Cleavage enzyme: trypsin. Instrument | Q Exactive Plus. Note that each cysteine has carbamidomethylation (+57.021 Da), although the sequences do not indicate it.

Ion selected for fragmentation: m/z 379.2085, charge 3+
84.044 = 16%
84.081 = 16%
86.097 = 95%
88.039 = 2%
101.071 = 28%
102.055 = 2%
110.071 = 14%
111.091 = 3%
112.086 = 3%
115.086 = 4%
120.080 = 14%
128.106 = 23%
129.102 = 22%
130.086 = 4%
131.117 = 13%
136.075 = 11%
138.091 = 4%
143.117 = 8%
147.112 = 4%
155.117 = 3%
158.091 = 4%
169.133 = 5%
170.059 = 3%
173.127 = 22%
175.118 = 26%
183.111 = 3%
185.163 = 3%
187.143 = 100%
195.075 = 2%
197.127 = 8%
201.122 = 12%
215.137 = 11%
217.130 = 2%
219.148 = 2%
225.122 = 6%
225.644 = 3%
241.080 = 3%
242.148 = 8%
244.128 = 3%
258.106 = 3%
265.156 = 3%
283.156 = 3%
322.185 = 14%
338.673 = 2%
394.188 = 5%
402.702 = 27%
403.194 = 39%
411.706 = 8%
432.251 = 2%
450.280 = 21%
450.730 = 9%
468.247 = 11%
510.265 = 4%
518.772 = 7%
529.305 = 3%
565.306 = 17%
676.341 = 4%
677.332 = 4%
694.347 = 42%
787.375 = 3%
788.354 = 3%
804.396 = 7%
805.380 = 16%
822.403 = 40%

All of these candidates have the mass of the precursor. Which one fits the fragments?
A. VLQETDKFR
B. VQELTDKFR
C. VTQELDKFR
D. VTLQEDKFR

D, VTLQEDKFR.

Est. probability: 0.99
Ion assignments: 187.143 internal TL-CO, 86.097 immonium L/I, 694.347 y5, 822.403 y6, 403.194 y6-NH3^2, 101.071 immonium Q, 402.702 y6-H2O^2, 175.118 y1, 173.127 a2, 450.280 y3, 565.306 y4, 84.081 immonium K-NH3, 805.380 y6-NH3, 84.044 immonium E-H2O, 120.080 immonium F, 322.185 y2, 201.122 b2, 215.137 internal TL, 468.247 y7^2, 411.706 y6^2, 242.148 internal LQ, 197.127 internal TL-H2O, 518.772 y8^2, 804.396 y6-H2O, 158.091 y1-NH3, 676.341 y5-H2O, 183.111 b2-H2O, 283.156 y4^2, 112.086 immonium R-NH3, 244.128 internal DK, 225.644 y3^2, 258.106 internal QE, 338.673 y5-H2O^2, 217.130 y3-NH3^2, 102.055 immonium E, 88.039 immonium D